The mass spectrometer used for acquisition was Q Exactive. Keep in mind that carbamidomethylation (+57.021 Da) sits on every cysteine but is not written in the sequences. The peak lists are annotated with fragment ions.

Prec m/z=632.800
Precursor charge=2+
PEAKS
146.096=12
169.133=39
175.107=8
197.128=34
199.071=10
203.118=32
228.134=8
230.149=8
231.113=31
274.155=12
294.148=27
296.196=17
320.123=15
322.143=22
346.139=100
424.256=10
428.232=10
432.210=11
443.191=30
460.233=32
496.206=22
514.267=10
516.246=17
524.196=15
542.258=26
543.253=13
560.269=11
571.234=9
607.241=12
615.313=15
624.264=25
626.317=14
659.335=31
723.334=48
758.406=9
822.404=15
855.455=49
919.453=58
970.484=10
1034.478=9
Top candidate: no reliable match